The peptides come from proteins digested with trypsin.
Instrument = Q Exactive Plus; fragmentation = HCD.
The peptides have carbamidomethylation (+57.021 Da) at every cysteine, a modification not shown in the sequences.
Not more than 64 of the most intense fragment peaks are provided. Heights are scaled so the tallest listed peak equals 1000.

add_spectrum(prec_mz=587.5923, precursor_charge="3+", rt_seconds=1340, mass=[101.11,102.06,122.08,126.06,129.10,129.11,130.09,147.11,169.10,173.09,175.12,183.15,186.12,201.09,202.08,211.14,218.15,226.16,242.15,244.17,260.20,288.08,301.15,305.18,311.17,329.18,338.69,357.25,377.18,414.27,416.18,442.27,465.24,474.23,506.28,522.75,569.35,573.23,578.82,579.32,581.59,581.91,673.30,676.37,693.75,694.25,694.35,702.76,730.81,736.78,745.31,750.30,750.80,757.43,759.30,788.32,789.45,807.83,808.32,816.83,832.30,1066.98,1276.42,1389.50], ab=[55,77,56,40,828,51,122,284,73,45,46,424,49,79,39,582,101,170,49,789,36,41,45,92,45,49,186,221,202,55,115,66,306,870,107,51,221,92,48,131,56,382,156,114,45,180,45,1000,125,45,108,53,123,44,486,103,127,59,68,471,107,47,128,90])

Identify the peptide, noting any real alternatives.
- KGDDGDEDGDREDLPK [99%]

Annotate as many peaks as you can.
101.11 = a1; 102.06 = imm. E; 129.10 = y1-H2O; 130.09 = y1-NH3; 147.11 = y1; 169.10 = b2-NH3; 183.15 = int. LP-CO; 186.12 = b2; 211.14 = int. LP; 226.16 = y2-H2O; 244.17 = y2; 288.08 = int. GDD; 301.15 = b3; 357.25 = y3; 416.18 = b4; 465.24 = y8 2+; 522.75 = y9 2+; 581.59 = prec-H2O 3+; 581.91 = prec-NH3 3+; 673.30 = y12 2+; 693.75 = b13-H2O 2+; 694.25 = b13-NH3 2+; 702.76 = b13 2+; 730.81 = y13 2+; 750.30 = b14-H2O 2+; 750.80 = b14-NH3 2+; 759.30 = b14 2+; 788.32 = y14 2+; 807.83 = b15 2+; 808.32 = y15-NH3 2+; 816.83 = y15 2+; 832.30 = b8

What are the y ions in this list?
y1, y2, y3, y8, y9, y12, y13, y14 and y15.

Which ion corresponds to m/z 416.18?
Assignment for m/z 416.18: b4, i.e. the first 4 residues (KGDD), charge 1+.

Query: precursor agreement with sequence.
Taking 587.5905 as the calculated m/z, the error equals +3.1 ppm.